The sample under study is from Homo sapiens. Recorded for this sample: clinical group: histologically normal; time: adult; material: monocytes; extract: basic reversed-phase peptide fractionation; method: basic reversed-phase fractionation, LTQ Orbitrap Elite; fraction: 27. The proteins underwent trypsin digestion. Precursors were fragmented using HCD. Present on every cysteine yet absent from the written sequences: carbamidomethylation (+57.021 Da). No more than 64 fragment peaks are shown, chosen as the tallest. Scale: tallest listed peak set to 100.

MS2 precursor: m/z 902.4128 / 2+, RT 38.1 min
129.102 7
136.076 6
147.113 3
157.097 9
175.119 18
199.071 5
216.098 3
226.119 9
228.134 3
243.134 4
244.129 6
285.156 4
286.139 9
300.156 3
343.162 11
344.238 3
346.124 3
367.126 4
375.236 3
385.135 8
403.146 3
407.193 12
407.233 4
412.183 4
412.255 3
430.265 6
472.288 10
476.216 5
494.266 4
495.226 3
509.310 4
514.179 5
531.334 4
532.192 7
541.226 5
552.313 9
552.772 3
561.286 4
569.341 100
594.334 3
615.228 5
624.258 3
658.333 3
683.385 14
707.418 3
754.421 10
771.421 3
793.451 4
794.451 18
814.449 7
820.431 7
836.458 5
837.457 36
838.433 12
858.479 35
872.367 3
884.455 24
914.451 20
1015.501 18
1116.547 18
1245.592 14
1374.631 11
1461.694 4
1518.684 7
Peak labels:
a1 129.102
b1 157.097
y1 175.119
b2 286.139
b3 343.162
int(SEE) 346.124
y3 375.236
int(EGSE) 403.146
b4-H2O 412.183
y4 472.288
b5-H2O 541.226
y5-NH3 552.313
y5 569.341
y6 683.385
y7 754.421
b8-H2O 872.367
y8 914.451
y9 1015.501
y10 1116.547
y11 1245.592
y12 1374.631
y14 1518.684
Likeliest peptide: (carb)-LEGSEETTCANPPSLR, firm
Modifications: carbamylation on the N-terminus
Formula: C72H118N22O30S
Theoretical neutral mass: 1802.8105 Da
Bonds covered: 14 of 15
Species: Homo sapiens
Order not shown by the fragments: S14-L15